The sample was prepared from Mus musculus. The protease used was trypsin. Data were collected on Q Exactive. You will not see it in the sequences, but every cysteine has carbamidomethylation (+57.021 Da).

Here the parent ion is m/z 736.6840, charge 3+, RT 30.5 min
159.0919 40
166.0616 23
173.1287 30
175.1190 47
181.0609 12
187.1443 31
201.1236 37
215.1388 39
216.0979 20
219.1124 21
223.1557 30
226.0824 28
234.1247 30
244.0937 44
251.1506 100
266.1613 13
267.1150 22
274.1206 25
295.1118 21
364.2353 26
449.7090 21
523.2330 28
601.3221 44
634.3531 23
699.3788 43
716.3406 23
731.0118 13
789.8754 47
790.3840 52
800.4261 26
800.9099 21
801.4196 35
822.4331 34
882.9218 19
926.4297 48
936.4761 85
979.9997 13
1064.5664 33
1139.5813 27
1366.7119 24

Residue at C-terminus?
Arginine [R].

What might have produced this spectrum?
QDISWFDDHKNSTGSLTTR
Certainty: almost certain

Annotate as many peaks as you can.
159.09: imm(W); 173.13: int IS-CO; 175.12: y1+; 187.14: int LT-CO; 201.12: int IS; 215.14: int LT; 216.10: a2+; 226.08: b2-H2O+; 244.09: b2+; 266.16: int HK; 274.12: int SW; 601.32: y11++; 634.35: y6+; 716.34: y13++; 731.01: precursor-NH3+++; 789.88: y14++; 790.38: y14++ isotope; 822.43: y8+; 882.92: y15++; 926.43: y16++; 936.48: y9+; 1064.57: y10+

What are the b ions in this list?
b2.

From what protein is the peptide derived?
ATP-dependent translocase ABCB1 (Abcb1b, P06795), residues 797 to 815.

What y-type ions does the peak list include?
y1, y6, y8, y9, y10, y11, y13, y14, y15 and y16.